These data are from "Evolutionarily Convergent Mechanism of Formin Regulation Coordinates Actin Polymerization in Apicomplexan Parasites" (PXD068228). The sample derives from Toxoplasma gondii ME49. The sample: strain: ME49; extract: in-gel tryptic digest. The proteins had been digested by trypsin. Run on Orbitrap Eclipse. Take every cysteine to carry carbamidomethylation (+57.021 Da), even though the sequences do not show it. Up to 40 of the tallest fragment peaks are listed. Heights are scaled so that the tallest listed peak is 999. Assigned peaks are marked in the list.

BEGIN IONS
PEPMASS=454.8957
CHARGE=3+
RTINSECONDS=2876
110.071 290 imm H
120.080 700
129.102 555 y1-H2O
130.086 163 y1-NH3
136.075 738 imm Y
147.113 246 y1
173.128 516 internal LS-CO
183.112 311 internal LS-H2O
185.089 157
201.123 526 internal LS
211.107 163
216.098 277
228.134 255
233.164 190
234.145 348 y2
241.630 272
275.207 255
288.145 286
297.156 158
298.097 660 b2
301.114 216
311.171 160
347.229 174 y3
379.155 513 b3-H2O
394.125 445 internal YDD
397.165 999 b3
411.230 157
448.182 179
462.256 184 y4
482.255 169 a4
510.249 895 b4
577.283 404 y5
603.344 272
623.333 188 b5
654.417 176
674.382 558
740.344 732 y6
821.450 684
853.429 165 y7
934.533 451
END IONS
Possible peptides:
1. HCVIIYDDLSK (confidence 99%)
Modified residues: only the fixed ones
Formula: C60H95N15O19S
Cleavages seen: 9 of 10
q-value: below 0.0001
From protein: ATP synthase subunit alpha (TGME49_204400, S8F8X7)
Residues: 315-325
Organism: Toxoplasma gondii
Measured neutral mass: 1361.665 Da
Stretches of unproven order: H1-C2
Likely also present: LNTVLFANDVKK (3+), giving b2 228.134, y2 275.207, y5 603.344, y6 674.382, y7 821.450, y8 934.533